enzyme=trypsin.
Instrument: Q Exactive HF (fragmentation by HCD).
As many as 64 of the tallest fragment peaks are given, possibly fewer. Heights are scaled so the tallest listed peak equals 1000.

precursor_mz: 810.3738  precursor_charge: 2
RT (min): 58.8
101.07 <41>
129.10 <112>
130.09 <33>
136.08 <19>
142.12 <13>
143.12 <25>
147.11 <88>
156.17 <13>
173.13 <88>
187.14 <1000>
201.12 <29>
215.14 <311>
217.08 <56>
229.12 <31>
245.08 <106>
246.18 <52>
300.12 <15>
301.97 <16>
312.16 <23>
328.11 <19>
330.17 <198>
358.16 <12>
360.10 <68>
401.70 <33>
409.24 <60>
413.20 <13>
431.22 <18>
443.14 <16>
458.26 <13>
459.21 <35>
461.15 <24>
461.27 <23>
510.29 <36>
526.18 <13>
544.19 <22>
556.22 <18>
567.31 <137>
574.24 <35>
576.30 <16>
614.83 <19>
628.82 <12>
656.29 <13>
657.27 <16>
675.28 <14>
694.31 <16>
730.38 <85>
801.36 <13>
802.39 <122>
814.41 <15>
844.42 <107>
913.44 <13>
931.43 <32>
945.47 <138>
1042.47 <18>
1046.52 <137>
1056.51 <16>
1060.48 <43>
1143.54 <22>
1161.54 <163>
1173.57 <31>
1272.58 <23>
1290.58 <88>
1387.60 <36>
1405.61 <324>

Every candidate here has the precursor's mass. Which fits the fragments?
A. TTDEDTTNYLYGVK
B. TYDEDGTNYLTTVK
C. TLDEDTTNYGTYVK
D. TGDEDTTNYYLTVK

Option C: TLDEDTTNYGTYVK.

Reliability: near certain, 99%
Fragment matches:
187.14 → a2
1405.61 → y12
215.14 → b2
330.17 → b3
1161.54 → y10
945.47 → y8
567.31 → y5
1046.52 → y9
129.10 → y1-18
844.42 → y7
245.08 → int(DE)
1290.58 → y11
147.11 → y1
730.38 → y6
360.10 → int(DED)
409.24 → y3
217.08 → int(DT)
246.18 → y2
510.29 → y4
1387.60 → y12-18
574.24 → b5
459.21 → b4
130.09 → y1-17
229.12 → int(LD)
201.12 → int(LD-28)
461.15 → int(DEDT)
1272.58 → y11-18
312.16 → b3-18
1143.54 → y10-18
136.08 → Imm-Y
431.22 → a4
657.27 → b6-18
694.31 → y12-18^2+
675.28 → b6
358.16 → int(LDE)